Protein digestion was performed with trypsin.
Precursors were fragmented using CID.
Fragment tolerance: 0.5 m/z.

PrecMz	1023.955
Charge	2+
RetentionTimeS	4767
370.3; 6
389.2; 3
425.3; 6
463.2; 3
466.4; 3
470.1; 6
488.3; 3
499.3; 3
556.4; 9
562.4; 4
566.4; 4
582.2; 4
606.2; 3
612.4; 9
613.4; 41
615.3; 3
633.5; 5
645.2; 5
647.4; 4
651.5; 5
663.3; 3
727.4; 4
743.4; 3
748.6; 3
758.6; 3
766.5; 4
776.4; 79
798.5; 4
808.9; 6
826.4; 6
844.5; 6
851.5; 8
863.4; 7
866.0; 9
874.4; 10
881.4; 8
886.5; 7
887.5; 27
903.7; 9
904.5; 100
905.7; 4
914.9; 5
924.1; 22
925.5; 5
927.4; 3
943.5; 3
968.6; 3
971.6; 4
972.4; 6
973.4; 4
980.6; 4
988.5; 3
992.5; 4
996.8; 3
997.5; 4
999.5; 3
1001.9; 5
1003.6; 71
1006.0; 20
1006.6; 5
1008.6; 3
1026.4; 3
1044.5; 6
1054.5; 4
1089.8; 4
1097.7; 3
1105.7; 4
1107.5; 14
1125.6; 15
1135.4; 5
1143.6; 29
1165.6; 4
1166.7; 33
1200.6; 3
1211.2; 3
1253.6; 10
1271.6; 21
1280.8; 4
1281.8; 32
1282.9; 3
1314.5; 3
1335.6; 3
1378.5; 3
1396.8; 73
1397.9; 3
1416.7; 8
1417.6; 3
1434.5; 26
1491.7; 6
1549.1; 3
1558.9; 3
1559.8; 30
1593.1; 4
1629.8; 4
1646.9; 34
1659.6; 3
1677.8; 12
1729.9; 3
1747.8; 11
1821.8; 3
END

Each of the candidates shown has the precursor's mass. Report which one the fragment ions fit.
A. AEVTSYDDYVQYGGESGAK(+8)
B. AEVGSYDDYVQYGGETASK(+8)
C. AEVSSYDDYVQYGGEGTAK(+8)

Answer: A

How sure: almost certain
Ions assigned: 370.3: y4 | 488.3: b5 | 499.3: y5 | 556.4: y6 | 613.4: y7 | 633.5: b6-H2O | 651.5: b6 | 766.5: b7 | 776.4: y8 | 863.4: b8-H2O | 874.4: y16^2 | 881.4: b8 | 886.5: y9-H2O | 887.5: y9-NH3 | 904.5: y9 | 905.7: y9 isotope | 924.1: y17^2 | 988.5: y18^2 | 1003.6: y10 | 1044.5: b9 | 1125.6: b10-H2O | 1143.6: b10 | 1166.7: y11 | 1253.6: b11-H2O | 1271.6: b11 | 1281.8: y12 | 1282.9: y12 isotope | 1396.8: y13 | 1397.9: y13 isotope | 1416.7: b12-H2O | 1434.5: b12 | 1491.7: b13 | 1559.8: y14 | 1629.8: y15-NH3 | 1646.9: y15 | 1677.8: b15 | 1729.9: y16-H2O | 1747.8: y16 | 1821.8: b17